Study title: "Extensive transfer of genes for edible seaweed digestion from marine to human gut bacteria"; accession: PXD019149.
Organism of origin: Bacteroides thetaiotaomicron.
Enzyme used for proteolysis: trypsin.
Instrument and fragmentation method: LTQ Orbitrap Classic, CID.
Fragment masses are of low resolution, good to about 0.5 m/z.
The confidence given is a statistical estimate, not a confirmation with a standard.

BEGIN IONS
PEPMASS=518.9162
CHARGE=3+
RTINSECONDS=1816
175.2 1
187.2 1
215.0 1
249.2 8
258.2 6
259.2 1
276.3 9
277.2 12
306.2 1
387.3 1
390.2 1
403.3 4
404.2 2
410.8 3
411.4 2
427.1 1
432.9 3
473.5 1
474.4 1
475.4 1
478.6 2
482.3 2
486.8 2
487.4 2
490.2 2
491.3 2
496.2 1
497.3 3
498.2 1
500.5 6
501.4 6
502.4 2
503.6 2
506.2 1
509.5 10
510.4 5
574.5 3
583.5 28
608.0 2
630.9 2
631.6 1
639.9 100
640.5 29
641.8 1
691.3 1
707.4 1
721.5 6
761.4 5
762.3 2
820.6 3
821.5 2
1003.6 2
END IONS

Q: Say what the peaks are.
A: y2+ = 276.3 | y7++ = 432.9 | y8++ = 490.2 | y10++ = 583.5 | y11++ = 639.9 | y12++ = 721.5 | b2+ = 277.2 | b11++ = 640.5 | y2-H2O+ = 258.2 | y11-H2O++ = 630.9 | b7-H2O++ = 410.8 | a2+ = 249.2 | b9-H2O++ or y9-H2O++ = 509.5

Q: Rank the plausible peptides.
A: LYIEGDM(+15.99)TPKDEK
Conf.: confident, 98%
Also possible: -

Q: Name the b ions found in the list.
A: b2 and b11.

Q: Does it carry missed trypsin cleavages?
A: 1, after K10.